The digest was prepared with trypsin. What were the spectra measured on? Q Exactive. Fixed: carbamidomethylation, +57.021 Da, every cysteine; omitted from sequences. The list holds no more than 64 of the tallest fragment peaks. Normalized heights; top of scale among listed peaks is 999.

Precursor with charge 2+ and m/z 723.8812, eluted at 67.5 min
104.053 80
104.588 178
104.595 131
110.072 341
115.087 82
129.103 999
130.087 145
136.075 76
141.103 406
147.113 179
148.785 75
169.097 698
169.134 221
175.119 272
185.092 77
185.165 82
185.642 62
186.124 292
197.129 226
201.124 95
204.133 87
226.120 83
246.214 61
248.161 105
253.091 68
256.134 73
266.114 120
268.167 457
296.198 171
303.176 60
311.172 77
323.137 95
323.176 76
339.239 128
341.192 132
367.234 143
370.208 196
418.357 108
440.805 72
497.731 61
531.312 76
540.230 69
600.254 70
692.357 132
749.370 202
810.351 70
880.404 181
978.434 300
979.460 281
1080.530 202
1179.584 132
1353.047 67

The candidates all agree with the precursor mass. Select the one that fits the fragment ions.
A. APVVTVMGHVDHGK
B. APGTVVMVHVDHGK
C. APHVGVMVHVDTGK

A. The b and y ions that match come to 12 for A, 6 for B and 4 for C.

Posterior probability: 99%
Peak assignments: 147.113: y1 | 204.133: y2 | 341.192: y3 | 692.357: y6 | 749.370: y7 | 880.404: y8 | 979.460: y9 | 1080.530: y10 | 1179.584: y11 | 169.097: b2 | 268.167: b3 | 367.234: b4 | 129.103: y1-H2O | 130.087: y1-NH3 | 186.124: y2-H2O | 141.103: a2 | 339.239: a4 | 169.134: internal-PV-CO | 197.129: internal-PV | 201.124: internal-VT | 296.198: internal-PVV | 104.053: M immonium | 110.072: H immonium